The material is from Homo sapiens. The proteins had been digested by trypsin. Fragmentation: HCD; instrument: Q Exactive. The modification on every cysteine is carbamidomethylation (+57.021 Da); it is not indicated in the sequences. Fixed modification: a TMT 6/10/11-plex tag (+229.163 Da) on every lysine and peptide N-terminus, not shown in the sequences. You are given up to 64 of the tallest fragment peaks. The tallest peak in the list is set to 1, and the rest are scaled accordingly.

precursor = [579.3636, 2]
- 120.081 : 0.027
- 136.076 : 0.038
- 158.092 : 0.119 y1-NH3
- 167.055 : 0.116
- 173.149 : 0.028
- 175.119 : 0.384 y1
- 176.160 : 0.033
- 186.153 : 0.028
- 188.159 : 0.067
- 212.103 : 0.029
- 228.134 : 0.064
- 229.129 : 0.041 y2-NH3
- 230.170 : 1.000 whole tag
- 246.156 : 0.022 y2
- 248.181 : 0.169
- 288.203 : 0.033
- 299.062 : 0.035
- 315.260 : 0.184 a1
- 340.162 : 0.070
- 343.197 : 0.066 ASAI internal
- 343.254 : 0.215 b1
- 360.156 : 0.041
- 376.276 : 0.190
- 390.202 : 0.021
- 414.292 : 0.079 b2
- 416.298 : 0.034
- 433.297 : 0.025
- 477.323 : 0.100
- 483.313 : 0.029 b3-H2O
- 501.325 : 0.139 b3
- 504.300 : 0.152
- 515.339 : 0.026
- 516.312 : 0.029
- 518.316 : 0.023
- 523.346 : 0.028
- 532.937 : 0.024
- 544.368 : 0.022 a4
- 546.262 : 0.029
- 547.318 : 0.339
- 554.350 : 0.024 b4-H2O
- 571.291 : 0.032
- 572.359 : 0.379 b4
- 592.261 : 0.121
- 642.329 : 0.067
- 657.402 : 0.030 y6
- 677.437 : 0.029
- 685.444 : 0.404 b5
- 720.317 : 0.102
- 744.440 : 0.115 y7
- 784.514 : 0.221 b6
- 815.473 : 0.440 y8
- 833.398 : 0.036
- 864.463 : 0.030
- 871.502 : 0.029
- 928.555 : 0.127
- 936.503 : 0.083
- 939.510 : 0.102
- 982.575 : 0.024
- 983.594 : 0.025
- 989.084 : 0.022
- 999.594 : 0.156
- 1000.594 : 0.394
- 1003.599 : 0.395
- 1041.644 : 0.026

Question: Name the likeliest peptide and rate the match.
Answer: IASAIVQAR 99%

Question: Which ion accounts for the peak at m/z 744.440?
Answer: The ion observed at m/z 744.440 is y7. It represents the last 7 residues (SAIVQAR), charge 1+.

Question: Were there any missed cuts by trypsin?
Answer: No missed sites.